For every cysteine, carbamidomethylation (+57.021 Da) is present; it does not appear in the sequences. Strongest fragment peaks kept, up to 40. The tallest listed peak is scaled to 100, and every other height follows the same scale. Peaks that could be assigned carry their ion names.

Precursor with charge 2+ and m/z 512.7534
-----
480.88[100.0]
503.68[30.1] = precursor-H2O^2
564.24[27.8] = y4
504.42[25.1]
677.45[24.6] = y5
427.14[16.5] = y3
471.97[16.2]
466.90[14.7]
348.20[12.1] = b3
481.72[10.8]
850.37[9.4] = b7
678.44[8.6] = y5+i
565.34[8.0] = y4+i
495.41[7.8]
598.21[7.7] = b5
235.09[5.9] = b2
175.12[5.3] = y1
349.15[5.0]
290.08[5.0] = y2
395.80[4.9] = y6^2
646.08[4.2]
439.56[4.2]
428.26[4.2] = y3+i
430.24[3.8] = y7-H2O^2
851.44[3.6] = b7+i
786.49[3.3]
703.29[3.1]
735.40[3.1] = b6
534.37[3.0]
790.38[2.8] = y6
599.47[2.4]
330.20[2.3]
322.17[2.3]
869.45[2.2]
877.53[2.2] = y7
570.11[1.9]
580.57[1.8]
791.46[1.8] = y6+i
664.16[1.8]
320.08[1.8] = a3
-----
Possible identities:
  M(+15.99)SILHHDR - 99%
Modifications: oxidation on M1; Elemental formula: C42H69N15O13S; Precursor error: +0.2 ppm; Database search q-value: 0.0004

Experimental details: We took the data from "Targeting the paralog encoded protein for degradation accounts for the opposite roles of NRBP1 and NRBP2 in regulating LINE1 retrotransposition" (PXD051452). Sample organism: Homo sapiens. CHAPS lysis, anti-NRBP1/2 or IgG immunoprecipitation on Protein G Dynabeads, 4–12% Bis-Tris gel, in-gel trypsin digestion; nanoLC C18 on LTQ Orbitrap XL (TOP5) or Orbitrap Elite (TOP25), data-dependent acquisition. Sample conditions: strain: MCF-7; material: cells; extract: immunoprecipitate, in-gel trypsin digest. The enzyme used for digestion was trypsin. Fragment masses are of low resolution, good to about 0.5 m/z.